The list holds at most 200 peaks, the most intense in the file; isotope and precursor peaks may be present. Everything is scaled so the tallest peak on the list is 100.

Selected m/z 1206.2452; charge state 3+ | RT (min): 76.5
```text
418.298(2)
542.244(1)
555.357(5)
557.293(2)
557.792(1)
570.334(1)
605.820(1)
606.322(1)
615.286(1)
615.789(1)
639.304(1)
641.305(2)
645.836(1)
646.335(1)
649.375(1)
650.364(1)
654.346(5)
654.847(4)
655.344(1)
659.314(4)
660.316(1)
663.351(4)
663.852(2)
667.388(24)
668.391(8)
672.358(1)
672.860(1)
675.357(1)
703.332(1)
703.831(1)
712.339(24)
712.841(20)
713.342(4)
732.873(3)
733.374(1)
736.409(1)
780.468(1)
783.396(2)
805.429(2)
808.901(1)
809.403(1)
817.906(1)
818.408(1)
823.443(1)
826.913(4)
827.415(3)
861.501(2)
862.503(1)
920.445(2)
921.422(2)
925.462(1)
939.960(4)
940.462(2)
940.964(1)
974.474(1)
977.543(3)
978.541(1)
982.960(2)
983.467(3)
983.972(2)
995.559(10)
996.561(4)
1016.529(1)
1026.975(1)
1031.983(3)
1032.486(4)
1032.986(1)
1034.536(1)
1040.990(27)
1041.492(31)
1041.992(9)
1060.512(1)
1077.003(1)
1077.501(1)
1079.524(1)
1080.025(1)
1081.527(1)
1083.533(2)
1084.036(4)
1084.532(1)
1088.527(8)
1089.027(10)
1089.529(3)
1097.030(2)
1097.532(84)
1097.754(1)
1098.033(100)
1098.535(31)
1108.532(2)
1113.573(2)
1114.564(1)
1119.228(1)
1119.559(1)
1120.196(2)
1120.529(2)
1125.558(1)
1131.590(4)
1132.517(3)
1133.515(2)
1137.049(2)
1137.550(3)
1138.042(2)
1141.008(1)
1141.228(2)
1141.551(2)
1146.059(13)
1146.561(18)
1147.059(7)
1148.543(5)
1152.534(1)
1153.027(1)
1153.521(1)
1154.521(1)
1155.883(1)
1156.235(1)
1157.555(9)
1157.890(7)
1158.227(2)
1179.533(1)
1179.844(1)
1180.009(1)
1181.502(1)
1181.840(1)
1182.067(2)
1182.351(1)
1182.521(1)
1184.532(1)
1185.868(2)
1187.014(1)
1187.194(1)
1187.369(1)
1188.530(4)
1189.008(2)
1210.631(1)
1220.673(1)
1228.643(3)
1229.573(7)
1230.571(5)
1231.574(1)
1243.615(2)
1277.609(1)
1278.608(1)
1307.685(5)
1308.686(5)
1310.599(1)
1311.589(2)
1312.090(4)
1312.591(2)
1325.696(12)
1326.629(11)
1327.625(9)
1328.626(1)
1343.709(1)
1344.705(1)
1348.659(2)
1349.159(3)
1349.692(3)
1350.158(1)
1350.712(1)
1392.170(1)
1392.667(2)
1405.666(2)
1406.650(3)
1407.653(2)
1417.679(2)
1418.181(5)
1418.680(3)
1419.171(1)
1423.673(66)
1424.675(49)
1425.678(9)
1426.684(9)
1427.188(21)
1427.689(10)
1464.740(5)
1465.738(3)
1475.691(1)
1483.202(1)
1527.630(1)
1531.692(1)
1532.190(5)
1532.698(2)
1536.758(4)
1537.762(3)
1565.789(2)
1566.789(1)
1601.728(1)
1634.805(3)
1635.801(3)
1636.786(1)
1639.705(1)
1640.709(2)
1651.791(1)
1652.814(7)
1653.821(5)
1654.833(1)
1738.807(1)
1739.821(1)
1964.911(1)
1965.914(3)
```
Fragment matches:
| m/z | ion |
|---|---|
| 418.298 | b1+ |
| 542.244 | int(PESDI) |
| 555.357 | b2+ |
| 570.334 | y5+ |
| 615.286 | y11++ |
| 615.789 | y11++ isotope |
| 650.364 | y6-NH3+ |
| 663.351 | y13-H3PO4++ |
| 663.852 | y13-H3PO4++ isotope |
| 667.388 | y6+ |
| 668.391 | y6+ isotope |
| 675.357 | b9++ |
| 703.332 | y13-H2O++ |
| 703.831 | y13-NH3++ |
| 712.339 | y13++ |
| 712.841 | y13++ isotope |
| 713.342 | y13++ 2nd isotope |
| 732.873 | b10++ |
| 733.374 | b10++ isotope |
| 736.409 | y7-H3PO4+ |
| 780.468 | b4+ |
| 783.396 | b11++ |
| 817.906 | b12-H2O++ |
| 818.408 | b12-H2O++ isotope |
| 823.443 | y8-H3PO4+ |
| 826.913 | b12++ |
| 827.415 | b12++ isotope |
| 921.422 | y8+ |
| 939.960 | b14++ |
| 940.462 | b14++ isotope |
| 940.964 | b14++ 2nd isotope |
| 974.474 | b15-H2O++ |
| 977.543 | b6-H2O+ |
| 978.541 | b6-H2O+ isotope |
| 982.960 | y18++ |
| 983.467 | y18++ isotope |
| 983.972 | y18++ 2nd isotope |
| 995.559 | b6+ |
| 996.561 | b6+ isotope |
| 1031.983 | b16-H2O++ |
| 1032.486 | b16-NH3++ |
| 1032.986 | b16-NH3++ isotope |
| 1034.536 | y10-H3PO4+ |
| 1040.990 | b16++ |
| 1041.492 | b16++ isotope |
| 1041.992 | b16++ 2nd isotope |
| 1077.003 | y20++ |
| 1077.501 | y20++ isotope |
| 1088.527 | b17-H2O++ |
| 1089.027 | b17-H2O++ isotope |
| 1089.529 | b17-H2O++ 2nd isotope |
| 1097.532 | b17++ |
| 1098.033 | b17++ isotope |
| 1098.535 | b17++ 2nd isotope |
| 1131.590 | y11-H3PO4+ |
| 1132.517 | y10+ |
| 1133.515 | y10+ isotope |
| 1137.049 | b18-H2O++ |
| 1137.550 | b18-H2O++ isotope |
| 1138.042 | b18-H2O++ 2nd isotope |
| 1146.059 | b18++ |
| 1146.561 | b18++ isotope |
| 1147.059 | b18++ 2nd isotope |
| 1220.673 | b8+ |
| 1228.643 | y12-H3PO4+ |
| 1229.573 | y11+ |
| 1230.571 | y11+ isotope |
| 1231.574 | y11+ 2nd isotope |
| 1311.589 | y24++ |
| 1312.090 | y24++ isotope |
| 1312.591 | y24++ 2nd isotope |
| 1325.696 | y13-H3PO4+ |
| 1326.629 | y12+ |
| 1327.625 | y12+ isotope |
| 1328.626 | y12+ 2nd isotope |
| 1348.659 | b22++ |
| 1349.159 | b22++ isotope |
| 1392.170 | b23++ |
| 1392.667 | b23++ isotope |
| 1405.666 | y13-H2O+ |
| 1406.650 | y13-NH3+ |
| 1407.653 | y13-NH3+ isotope |
| 1423.673 | y13+ |
| 1424.675 | y13+ isotope |
| 1425.678 | y13+ 2nd isotope |
| 1426.684 | y13+ 3rd isotope |
| 1464.740 | b10+ |
| 1465.738 | b10+ isotope |
| 1531.692 | y28++ |
| 1536.758 | y14+ |
| 1537.762 | y14+ isotope |
| 1565.789 | b11+ |
| 1566.789 | b11+ isotope |
| 1634.805 | b12-H2O+ |
| 1635.801 | b12-H2O+ isotope |
| 1651.791 | y15+ |
| 1652.814 | b12+ |
| 1653.821 | b12+ isotope |
| 1654.833 | b12+ 2nd isotope |
| 1738.807 | y16+ |
| 1739.821 | y16+ isotope |
| 1964.911 | y18+ |
| 1965.914 | y18+ isotope |
Top candidate: (tmtpro)-IHPQSQPQEDTSPESDIPPPPNSS(ph)PPGRLQ (good)
Monoisotopic mass: 3615.7167 Da
Bonds covered: 20 of 29
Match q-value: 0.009
Protein match: Neutrophil cytosol factor 2 (Ncf2, O70145)
Termini: one end was not made by the enzyme
Residues the ladder does not order: P3-Q4, S5-Q6, P7-Q8, P13-E14, P21-N22, P26-Q30

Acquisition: Sample from Mus musculus. The protease here was trypsin. MS/MS on Orbitrap Eclipse, fragmentation by CID.